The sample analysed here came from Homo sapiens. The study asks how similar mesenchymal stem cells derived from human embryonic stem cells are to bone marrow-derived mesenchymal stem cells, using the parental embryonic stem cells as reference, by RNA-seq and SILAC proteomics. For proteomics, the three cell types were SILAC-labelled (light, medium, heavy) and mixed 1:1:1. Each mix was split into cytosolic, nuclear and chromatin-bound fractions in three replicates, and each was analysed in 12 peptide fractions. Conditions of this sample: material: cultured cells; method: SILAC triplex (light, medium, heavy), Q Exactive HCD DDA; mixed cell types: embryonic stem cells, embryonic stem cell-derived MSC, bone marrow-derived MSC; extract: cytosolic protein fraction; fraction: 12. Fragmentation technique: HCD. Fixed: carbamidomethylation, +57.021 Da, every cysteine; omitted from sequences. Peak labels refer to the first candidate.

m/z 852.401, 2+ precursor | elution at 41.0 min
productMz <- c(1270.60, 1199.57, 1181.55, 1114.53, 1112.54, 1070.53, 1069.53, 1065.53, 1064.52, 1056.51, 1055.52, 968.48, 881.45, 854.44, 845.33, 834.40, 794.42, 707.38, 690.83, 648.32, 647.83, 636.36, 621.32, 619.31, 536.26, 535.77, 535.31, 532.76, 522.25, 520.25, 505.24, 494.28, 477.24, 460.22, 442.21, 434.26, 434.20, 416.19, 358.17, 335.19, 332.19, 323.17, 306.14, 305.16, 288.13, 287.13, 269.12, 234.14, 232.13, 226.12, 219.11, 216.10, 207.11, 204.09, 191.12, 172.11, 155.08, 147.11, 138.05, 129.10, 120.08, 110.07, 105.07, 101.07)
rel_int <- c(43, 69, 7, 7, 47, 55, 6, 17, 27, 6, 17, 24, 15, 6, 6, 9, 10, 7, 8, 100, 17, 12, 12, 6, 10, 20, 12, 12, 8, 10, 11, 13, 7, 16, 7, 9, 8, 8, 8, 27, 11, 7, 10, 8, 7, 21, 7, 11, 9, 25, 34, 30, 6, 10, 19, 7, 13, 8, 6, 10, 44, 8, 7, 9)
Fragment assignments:
* 147.11 = y1
* 234.14 = y2
* 335.19 = y3
* 434.26 = y4
* 535.31 = y5
* 636.36 = y6
* 794.42 = y8
* 881.45 = y9
* 968.48 = y10
* 1055.52 = y11
* 1112.54 = y12
* 1199.57 = y13
* 1270.60 = y14
* 219.11 = b2
* 306.14 = b3
* 434.20 = b4
* 505.24 = b5
* 129.10 = y1-H2O
* 1181.55 = y13-H2O
* 690.83 = y15-H2O++
* 288.13 = b3-H2O
* 416.19 = b4-H2O
* 191.12 = a2
* 477.24 = a5
* 216.10 = internal SQ
* 269.12 = internal ASQ-H2O
* 287.13 = internal ASQ
* 358.17 = internal ASQA
* 101.07 = Q immonium
* 120.08 = F immonium
Hits:
1) FASQASGSSSSATTVTSK [90%]
Formula: C69H114N20O30
Calculated monoisotopic mass: 1702.8010 Da
Explained intensity: 53%
Source protein: Lysine-specific demethylase 3B (KDM3B, Q7LBC6)
Protein's organism: Homo sapiens
Order taken from the database: F1-A2, S11-A12